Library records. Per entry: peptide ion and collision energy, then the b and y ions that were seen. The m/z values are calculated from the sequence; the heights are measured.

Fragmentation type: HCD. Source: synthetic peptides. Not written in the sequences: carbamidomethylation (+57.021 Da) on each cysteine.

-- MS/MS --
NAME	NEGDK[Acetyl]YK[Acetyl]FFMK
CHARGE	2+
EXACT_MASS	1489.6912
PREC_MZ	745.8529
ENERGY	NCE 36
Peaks
> 147.1128; 60% <y1>
> 244.0928; 48% <b2>
> 278.1533; 77% <y2>
> 301.1143; 13% <b3>
> 416.1412; 7% <b4>
> 425.2217; 74% <y3>
> 460.2114; 7% <b7^2+>
> 538.2859; 5% <y7^2+>
> 572.2901; 100% <y4>
> 742.3956; 90% <y5>
> 905.4590; 79% <y6>
> 1075.5645; 23% <y7>
> 1190.5914; 8% <y8>
> 1247.6129; 41% <y9>

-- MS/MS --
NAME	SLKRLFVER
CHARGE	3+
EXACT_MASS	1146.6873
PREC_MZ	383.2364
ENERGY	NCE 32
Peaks
> 175.1190; 21% <y1>
> 201.1234; 2% <b2>
> 243.1634; 1% <b4^2+>
> 304.1616; 7% <y2>
> 403.2299; 11% <y3>
> 410.2454; 12% <y6^2+>
> 474.2929; 100% <y7^2+>
> 485.3195; 1% <b4>
> 530.8349; 23% <y8^2+>
> 550.2984; 8% <y4>
> 663.3824; 11% <y5>
> 745.4719; 3% <b6>

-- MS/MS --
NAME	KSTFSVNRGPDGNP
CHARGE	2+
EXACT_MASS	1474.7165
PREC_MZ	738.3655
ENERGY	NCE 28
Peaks
> 116.0706; 11% <y1>
> 216.1343; 6% <b2>
> 317.1819; 3% <b3>
> 464.2504; 4% <b4>
> 551.2824; 4% <b5>
> 595.3016; 36% <b11^2+>
> 623.8124; 3% <b12^2+>
> 650.3508; 5% <b6>
> 674.3180; 2% <y13^2+>
> 680.8339; 100% <b13^2+>
> 712.3373; 5% <y7>
> 826.3802; 14% <y8>
> 920.4948; 3% <b8>
> 925.4486; 8% <y9>
> 1012.4807; 17% <y10>
> 1159.5491; 10% <y11>
> 1189.5961; 4% <b11>
> 1260.5967; 10% <y12>
> 1347.6288; 12% <y13>